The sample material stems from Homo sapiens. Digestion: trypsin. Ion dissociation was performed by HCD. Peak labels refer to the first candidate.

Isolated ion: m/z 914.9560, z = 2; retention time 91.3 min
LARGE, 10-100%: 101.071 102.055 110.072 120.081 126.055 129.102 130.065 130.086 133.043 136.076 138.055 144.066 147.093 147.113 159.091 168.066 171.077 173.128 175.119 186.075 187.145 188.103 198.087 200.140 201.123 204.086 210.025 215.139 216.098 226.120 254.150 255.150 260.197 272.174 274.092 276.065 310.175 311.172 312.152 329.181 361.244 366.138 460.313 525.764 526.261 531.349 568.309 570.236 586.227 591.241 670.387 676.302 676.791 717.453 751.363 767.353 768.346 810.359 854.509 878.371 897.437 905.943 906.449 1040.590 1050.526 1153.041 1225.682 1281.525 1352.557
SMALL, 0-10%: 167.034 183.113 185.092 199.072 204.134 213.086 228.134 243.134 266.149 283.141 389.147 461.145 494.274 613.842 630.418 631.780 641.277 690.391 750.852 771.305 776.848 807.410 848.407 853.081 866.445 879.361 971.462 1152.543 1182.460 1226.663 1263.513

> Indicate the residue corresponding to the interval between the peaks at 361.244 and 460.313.
A difference of 99.069 is observed; it matches valine (V), residue mass 99.068.

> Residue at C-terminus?
Lysine, written K.

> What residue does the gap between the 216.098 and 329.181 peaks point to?
Gap of 113.083 observed, consistent with residue mass 113.084 for leucine or isoleucine (L/I).

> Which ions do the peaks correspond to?
- 147.11: y1 +K
- 260.20: y2 +I
- 361.24: y3 +T
- 460.31: y4 +V
- 531.35: y5 +A
- 630.42: y6 +V
- 717.45: y7 +S
- 854.51: y8 +H
- 1040.59: y9 +W
- 807.41: y14(2+)
- 216.10: b2 +QS
- 329.18: b3 +L
- 129.10: y1-H2O
- 130.09: y1-NH3
- 198.09: b2-H2O
- 199.07: b2-NH3
- 311.17: b3-H2O
- 312.15: b3-NH3
- 586.23: b5-H2O
- 771.31: b7-H2O
- 1182.46: b10-NH3
- 591.24: b10-H2O(2+)
- 1281.53: b11-NH3
- 1352.56: b12-NH3
- 676.30: b12-H2O(2+)
- 676.79: b12-NH3(2+)
- 776.85: b14-NH3(2+)
- 101.07: a1
- 188.10: a2
- 905.94: prec-H2O(2+)
- 906.45: prec-NH3(2+)
- 173.13: int(SL-CO)
- 183.11: int(SL-H2O)
- 187.15: int(TI-CO)
- 201.12: int(SL)
- 215.14: int(TI)
- 276.07: int(C(cam)D)
- 389.15: int(LC(cam)D)
- 461.15: int(C(cam)DGQ)
- 110.07: imm. H
- 133.04: imm. C(cam)
- 159.09: imm. W

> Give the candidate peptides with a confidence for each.
  QSLC(cam)DGQWHSVAVTIK | near certain

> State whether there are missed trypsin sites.
No missed cleavages.

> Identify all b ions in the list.
b2 and b3.